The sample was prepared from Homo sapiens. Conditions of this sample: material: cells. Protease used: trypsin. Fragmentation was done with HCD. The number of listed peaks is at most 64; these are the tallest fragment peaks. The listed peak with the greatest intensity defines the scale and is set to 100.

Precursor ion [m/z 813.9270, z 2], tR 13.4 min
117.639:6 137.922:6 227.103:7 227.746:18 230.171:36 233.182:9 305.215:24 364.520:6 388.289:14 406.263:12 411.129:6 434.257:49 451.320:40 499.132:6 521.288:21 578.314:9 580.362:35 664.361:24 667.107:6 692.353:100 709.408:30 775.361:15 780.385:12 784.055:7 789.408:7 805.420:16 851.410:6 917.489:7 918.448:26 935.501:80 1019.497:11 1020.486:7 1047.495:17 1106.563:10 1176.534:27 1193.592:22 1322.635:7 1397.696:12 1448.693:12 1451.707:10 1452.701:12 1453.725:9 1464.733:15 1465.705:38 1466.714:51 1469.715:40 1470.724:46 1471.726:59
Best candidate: (+304.21)-ESGNPEEEK(+304.21) (0.99)
Modifications: a TMTpro tag on the N-terminus and a TMTpro tag on K9; Elemental formula: C56[13C]14H113N13[15N]4O26; Precursor error: +0.0 ppm; Share of listed intensity explained: 55%; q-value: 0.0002; Protein match: Midasin (MDN1, Q9NU22); Location: 5299-5307; Organism: Homo sapiens; Precursor neutral mass: 1625.839 Da; Order not fixed by the main ion series: none
Interpreted peaks: 227.10 is int PE, 305.22 is cleaved tag, 406.26 is a(1), 434.26 is b(1), 451.32 is y(1), 521.29 is b(2), 578.31 is b(3), 580.36 is y(2), 664.36 is a(4), 692.35 is b(4), 709.41 is y(3), 789.41 is b(5), 805.42 is parent-NH3++, 917.49 is y(5)-H2O, 918.45 is b(6), 935.50 is y(5), 1019.50 is a(7), 1047.50 is b(7), 1106.56 is y(7), 1176.53 is b(8), 1193.59 is y(8)